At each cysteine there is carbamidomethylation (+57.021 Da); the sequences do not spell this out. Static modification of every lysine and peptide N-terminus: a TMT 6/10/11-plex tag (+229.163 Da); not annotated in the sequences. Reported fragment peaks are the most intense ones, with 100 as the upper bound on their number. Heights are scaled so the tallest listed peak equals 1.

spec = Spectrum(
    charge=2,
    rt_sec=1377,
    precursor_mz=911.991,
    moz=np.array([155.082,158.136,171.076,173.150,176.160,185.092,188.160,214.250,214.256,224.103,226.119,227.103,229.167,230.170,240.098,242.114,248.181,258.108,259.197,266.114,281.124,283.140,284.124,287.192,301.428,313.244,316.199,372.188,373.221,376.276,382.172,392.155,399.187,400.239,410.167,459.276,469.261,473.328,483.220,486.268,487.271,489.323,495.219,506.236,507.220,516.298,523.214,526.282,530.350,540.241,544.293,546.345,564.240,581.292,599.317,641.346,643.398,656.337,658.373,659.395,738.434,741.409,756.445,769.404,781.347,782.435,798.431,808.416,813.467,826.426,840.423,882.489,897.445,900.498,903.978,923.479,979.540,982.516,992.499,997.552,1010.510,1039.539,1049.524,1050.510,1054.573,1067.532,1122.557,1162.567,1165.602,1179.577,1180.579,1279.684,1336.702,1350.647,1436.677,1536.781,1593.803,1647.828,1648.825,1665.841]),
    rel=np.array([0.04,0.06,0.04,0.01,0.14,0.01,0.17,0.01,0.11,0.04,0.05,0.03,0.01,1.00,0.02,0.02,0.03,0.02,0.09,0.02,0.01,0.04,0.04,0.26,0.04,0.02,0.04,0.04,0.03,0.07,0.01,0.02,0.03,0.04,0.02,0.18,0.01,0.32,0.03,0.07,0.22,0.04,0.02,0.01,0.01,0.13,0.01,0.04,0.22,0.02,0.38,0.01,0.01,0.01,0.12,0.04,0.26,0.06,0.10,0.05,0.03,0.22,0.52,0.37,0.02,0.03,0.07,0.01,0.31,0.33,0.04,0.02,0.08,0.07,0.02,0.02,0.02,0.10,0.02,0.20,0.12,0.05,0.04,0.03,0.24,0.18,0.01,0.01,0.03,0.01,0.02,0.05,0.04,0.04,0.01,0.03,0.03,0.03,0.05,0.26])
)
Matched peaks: 155.08 is internal GP, 171.08 is internal GP[+15.9949], 185.09 is internal PS, 224.10 is internal SGP-H2O, 226.12 is internal PQ, 227.10 is internal P[+15.9949]P[+15.9949], 230.17 is intact tag, 240.10 is internal P[+15.9949]SG-H2O, 242.11 is internal SGP, 258.11 is internal P[+15.9949]SG, 259.20 is a(1), 283.14 is internal GPQ, 284.12 is internal GP[+15.9949]P[+15.9949], 287.19 is b(1), 376.28 is y(1), 400.24 is b(2), 459.28 is a(3), 469.26 is b(3)-H2O, 473.33 is y(2), 483.22 is internal P[+15.9949]SGPQ, 487.27 is b(3), 516.30 is a(4), 526.28 is b(4)-H2O, 530.35 is y(3), 540.24 is internal P[+15.9949]SGPQG, 544.29 is b(4), 641.35 is b(5), 643.40 is y(4), 741.41 is a(6), 756.45 is y(5), 769.40 is b(6), 798.43 is a(7), 808.42 is b(7)-H2O, 813.47 is y(6), 826.43 is b(7), 882.49 is y(7)-H2O, 900.50 is y(7), 923.48 is b(8), 979.54 is y(8)-H2O, 982.52 is a(9), 992.50 is b(9)-H2O, 997.55 is y(8), 1010.51 is b(9), 1039.54 is a(10), 1049.52 is b(10)-H2O, 1050.51 is b(10)-NH3, 1054.57 is y(9), 1067.53 is b(10), 1162.57 is b(11)-H2O, 1165.60 is y(10)-NH3, 1180.58 is b(11), 1279.68 is y(11), 1336.70 is y(12), 1350.65 is b(13), 1536.78 is y(14)
What it could be:
1. GP[+15.9949]SGPQGPSGP[+15.9949]P[+15.9949]GPK (moderate, 75%)

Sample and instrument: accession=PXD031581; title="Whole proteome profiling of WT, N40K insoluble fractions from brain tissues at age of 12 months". The material is from Mus musculus. The peptides result from digestion with trypsin. The spectra come from Q Exactive HF, and fragmentation was by HCD.